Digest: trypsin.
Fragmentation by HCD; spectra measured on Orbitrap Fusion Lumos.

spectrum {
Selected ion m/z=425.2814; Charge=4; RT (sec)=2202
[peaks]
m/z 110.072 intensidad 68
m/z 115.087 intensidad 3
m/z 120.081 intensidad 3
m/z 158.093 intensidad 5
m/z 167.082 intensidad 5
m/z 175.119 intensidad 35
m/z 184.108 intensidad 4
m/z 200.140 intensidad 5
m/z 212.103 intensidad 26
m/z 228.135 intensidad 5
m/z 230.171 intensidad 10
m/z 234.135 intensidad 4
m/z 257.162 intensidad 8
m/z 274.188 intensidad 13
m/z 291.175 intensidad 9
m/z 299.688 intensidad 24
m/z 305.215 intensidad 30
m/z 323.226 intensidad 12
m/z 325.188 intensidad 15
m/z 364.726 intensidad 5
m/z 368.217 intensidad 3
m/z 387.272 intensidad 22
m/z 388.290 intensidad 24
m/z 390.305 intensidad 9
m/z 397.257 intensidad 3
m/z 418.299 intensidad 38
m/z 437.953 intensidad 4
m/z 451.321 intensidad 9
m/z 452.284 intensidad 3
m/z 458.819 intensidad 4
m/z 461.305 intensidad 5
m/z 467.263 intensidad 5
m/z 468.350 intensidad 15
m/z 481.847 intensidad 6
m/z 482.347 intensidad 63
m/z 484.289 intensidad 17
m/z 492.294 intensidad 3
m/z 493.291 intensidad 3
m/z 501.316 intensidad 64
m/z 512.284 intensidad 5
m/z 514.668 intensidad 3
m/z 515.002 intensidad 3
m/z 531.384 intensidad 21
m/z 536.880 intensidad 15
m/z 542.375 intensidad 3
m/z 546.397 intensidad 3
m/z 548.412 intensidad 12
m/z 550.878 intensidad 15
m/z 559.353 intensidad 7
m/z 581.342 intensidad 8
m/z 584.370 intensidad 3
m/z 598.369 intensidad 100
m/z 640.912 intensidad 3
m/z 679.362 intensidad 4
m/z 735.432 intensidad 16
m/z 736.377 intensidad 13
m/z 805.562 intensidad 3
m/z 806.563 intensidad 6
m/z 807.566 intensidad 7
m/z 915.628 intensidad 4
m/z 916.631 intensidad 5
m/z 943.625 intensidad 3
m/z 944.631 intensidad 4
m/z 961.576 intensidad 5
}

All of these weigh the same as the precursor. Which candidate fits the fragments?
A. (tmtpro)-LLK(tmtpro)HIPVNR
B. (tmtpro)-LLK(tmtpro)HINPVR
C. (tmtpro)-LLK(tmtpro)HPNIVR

Chosen: C ((tmtpro)-LLK(tmtpro)HPNIVR).

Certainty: 99%
Explained peaks: 175.12: y1; 274.19: y2; 387.27: y3; 501.32: y4; 598.37: y5; 299.69: y5^2+; 735.43: y6; 368.22: y6^2+; 584.37: y7^2+; 640.91: y8^2+; 418.30: b1; 531.38: b2; 482.35: b3^2+; 550.88: b4^2+; 437.95: b6^3+; 158.09: y1-NH3; 257.16: y2-NH3; 484.29: y4-NH3; 581.34: y5-NH3; 291.18: y5-NH3^2+; 390.31: a1; 184.11: int. PN-CO; 200.14: int. NI-CO; 212.10: int. PN; 228.14: int. NI; 325.19: int. PNI; 546.40: int. LK(tmtpro); 110.07: imm H; 305.22: intact tag